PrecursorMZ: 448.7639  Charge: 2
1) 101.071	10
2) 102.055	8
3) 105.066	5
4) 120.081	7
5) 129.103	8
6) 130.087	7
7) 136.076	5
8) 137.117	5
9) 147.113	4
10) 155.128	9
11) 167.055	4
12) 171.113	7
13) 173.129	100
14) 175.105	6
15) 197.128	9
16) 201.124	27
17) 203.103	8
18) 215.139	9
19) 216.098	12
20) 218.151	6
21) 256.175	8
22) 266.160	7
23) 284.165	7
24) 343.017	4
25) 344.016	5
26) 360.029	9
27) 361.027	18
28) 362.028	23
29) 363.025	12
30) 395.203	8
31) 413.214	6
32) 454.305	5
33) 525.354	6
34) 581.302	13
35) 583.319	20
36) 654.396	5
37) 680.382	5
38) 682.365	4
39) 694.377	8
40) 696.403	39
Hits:
1. TVIGIEEK(+8) - 0.99
PTMs: a heavy SILAC label on K8
Calculated mass: 895.5106 Da
Cleavages seen: 4 of 7
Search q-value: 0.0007
Taxon: Homo sapiens
Neutral mass: 895.513 Da
Fragment annotation:
- 155.128: y1
- 413.214: y3
- 583.319: y5
- 696.403: y6
- 201.124: b2
- 137.117: y1-H2O
- 266.160: y2-H2O
- 395.203: y3-H2O
- 173.129: a2
- 171.113: internal-IG
- 102.055: imm. E

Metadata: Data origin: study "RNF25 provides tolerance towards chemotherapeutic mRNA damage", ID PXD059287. Organism: Homo sapiens. The protease here was trypsin. How were the spectra acquired? On Q Exactive Plus, using HCD.